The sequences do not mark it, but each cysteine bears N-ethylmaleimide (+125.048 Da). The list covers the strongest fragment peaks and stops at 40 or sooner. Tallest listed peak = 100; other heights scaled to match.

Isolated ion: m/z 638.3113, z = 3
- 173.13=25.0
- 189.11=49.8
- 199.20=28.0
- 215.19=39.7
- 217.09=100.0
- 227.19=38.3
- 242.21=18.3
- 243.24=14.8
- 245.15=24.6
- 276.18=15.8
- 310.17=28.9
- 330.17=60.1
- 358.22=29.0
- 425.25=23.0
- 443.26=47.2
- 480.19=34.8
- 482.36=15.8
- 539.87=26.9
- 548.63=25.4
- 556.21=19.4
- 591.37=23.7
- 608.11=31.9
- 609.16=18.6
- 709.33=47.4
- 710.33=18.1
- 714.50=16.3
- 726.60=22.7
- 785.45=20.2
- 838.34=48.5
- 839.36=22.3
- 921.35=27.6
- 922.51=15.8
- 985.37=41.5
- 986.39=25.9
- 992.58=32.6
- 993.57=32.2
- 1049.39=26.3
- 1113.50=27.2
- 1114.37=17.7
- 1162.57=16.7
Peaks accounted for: 480.19 [y4+], 608.11 [y5+ +Q], 709.33 [y6+ +T], 838.34 [y7+ +E], 985.37 [y8+ +M[Oxidation]], 1113.50 [y9+ +Q], 217.09 [b2+ +SE], 330.17 [b3+ +L], 443.26 [b4+ +L], 425.25 [b4-H2O+], 556.21 [b5-H2O+], 189.11 [a2+], 710.33 [y6+ M+1], 839.36 [y7+ M+1], 986.39 [y8+ M+1], 1114.37 [y9+ M+1]
Proposed peptides:
* SELLMIIQM[Oxidation]ETQSSMR 0.98
PTMs: oxidation on M9
Mass error: +0.9 ppm
Bonds covered: 9 of 15
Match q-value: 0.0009
Residues the ladder does not order: S1-E2, M5-I7, S13-R16

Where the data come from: Species in the dataset: Homo sapiens and Mus musculus. Conditions of this sample: extract: in-gel tryptic digest. The enzyme used for digestion was trypsin. Spectra were acquired by HCD fragmentation; the instrument was Orbitrap Fusion Lumos. Fragments were measured at unit resolution, so match them within 0.5 m/z.